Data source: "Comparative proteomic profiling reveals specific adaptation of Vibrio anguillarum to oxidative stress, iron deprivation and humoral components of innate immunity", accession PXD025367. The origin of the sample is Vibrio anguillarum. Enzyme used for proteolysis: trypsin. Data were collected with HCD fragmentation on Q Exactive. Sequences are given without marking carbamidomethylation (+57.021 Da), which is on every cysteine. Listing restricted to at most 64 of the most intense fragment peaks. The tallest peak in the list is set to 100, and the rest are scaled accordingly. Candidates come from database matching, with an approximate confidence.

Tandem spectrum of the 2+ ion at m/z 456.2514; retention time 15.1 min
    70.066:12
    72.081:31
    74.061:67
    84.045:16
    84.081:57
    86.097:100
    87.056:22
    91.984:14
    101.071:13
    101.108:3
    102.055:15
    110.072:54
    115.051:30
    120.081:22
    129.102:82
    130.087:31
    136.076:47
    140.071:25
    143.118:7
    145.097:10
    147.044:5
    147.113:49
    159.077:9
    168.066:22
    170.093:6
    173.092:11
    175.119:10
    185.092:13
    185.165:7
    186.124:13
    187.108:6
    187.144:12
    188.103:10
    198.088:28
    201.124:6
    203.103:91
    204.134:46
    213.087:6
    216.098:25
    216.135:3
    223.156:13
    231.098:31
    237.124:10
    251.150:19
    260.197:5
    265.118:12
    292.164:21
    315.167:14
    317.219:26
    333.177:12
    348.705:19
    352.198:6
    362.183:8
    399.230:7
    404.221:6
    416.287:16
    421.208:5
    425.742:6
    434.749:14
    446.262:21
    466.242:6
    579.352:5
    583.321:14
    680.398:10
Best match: (carb)-ATLHIEGK, 0.90
Theoretical neutral mass: 910.4872 Da; Precursor mass error: +1.1 ppm; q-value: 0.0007; Observed mass: 910.488 Da; Order not fixed by the main ion series: none
Peak identities:
* 74.061 = T immonium
* 84.045 = E-H2O immonium
* 84.081 = K-NH3 immonium
* 86.097 = L/I immonium
* 87.056 = a1
* 101.108 = K immonium
* 102.055 = E immonium
* 110.072 = H immonium
* 115.051 = b1
* 129.102 = y1-H2O
* 130.087 = y1-NH3
* 147.113 = y1
* 186.124 = y2-H2O
* 187.108 = y2-NH3
* 188.103 = a2
* 198.088 = b2-H2O
* 204.134 = y2
* 216.098 = b2
* 292.164 = y5(2+)
* 315.167 = y3-H2O
* 333.177 = y3
* 348.705 = y6(2+)
* 352.198 = TLH internal
* 399.230 = y7(2+)
* 446.262 = y4
* 466.242 = b4
* 583.321 = y5